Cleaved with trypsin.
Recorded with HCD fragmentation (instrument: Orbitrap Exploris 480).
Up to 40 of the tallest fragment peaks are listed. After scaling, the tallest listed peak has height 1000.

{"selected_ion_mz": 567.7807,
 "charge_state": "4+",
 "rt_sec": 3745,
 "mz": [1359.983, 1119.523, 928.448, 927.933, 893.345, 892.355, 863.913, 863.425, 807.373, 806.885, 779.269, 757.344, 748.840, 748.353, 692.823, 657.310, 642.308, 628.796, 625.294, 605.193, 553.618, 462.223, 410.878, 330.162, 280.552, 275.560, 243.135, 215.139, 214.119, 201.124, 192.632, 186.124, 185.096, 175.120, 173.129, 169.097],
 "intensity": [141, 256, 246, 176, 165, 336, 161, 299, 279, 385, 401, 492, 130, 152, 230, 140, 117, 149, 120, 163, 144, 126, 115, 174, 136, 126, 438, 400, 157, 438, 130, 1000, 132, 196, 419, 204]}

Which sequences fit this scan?
* NVSLELVEAGHGSVNHYSAER 0.99

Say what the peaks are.
| m/z | ion |
|---|---|
| 186.124 | a2 |
| 757.344 | y14++ |
| 243.135 | internal LE |
| 201.124 | internal SL |
| 173.129 | internal SL-CO |
| 215.139 | internal LE-CO |
| 806.885 | y15++ |
| 863.425 | y16++ |
| 1119.523 | y10 |
| 692.823 | y13++ |
| 175.120 | y1 |
| 927.933 | y17++ |
| 214.119 | b2 |
| 628.796 | y11++ |
| 657.310 | y12++ |
| 748.840 | y14-NH3++ |
| 462.223 | y4 |
| 625.294 | y5 |

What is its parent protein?
Staphylococcal nuclease domain-containing protein 1 (BV898_06645, A0A1W0WW52, Hypsibius exemplaris), residues 619 to 639.

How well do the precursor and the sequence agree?
The m/z calculates to 567.7805, so the error is +0.3 ppm.

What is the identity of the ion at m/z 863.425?
Assignment for m/z 863.425: y16++, i.e. the last 16 residues (LVEAGHGSVNHYSAER), charge 2+.

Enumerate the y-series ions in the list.
y1, y4, y5, y10, y11, y12, y13, y14, y15, y16 and y17.